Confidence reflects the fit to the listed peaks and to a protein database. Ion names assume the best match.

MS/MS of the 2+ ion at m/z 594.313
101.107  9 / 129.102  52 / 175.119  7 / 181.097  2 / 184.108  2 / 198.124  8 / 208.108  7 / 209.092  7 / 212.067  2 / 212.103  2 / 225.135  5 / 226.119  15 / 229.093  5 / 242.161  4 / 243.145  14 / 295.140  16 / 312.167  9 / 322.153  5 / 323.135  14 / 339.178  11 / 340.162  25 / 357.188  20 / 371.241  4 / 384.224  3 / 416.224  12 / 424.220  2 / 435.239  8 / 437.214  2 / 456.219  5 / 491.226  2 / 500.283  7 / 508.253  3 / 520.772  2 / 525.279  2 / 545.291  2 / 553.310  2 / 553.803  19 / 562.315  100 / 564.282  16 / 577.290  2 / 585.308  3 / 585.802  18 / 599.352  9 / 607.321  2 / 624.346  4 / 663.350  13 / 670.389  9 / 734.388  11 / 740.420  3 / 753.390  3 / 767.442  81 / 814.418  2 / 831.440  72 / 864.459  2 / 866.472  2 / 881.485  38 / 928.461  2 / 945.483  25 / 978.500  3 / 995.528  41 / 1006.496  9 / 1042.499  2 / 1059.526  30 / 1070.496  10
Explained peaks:
| m/z | ion |
|---|---|
| 101.107 | a1 |
| 175.119 | y1 |
| 184.108 | int. NP-CO |
| 212.103 | int. NP |
| 225.135 | b2-H2O |
| 226.119 | b2-NH3 |
| 229.093 | int. NN |
| 243.145 | b2 |
| 322.153 | y2 |
| 339.178 | b3-H2O |
| 340.162 | b3-NH3 |
| 357.188 | b3 |
| 371.241 | y3-CH4SO |
| 384.224 | y7-CH4SO++ |
| 416.224 | y7++ |
| 435.239 | y3 |
| 437.214 | b4-NH3 |
| 500.283 | y4-CH4SO |
| 508.253 | b5-NH3 |
| 525.279 | b5 |
| 562.315 | prec-CH4SO++ |
| 564.282 | y4 |
| 585.308 | prec-H2O++ |
| 585.802 | prec-NH3++ |
| 599.352 | y5-CH4SO |
| 607.321 | b6-NH3 |
| 624.346 | b6 |
| 663.350 | y5 |
| 670.389 | y6-CH4SO |
| 734.388 | y6 |
| 753.390 | b7 |
| 767.442 | y7-CH4SO |
| 814.418 | y7-NH3 |
| 831.440 | y7 |
| 866.472 | b8 |
| 881.485 | y8-CH4SO |
| 928.461 | y8-NH3 |
| 945.483 | y8 |
| 995.528 | y9-CH4SO |
| 1042.499 | y9-NH3 |
| 1059.526 | y9 |
Best candidate: KNNPAVELM[+15.9949]R
Conf.: 99%
Chemical formula: C49H86N16O16S; Monoisotopic mass: 1186.6128 Da; Intensity explained: 78%

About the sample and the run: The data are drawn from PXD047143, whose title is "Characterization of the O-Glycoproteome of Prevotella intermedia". The sample material stems from Prevotella intermedia ATCC 25611 = DSM 20706. Digestion: trypsin. Instrument = Orbitrap Fusion Lumos.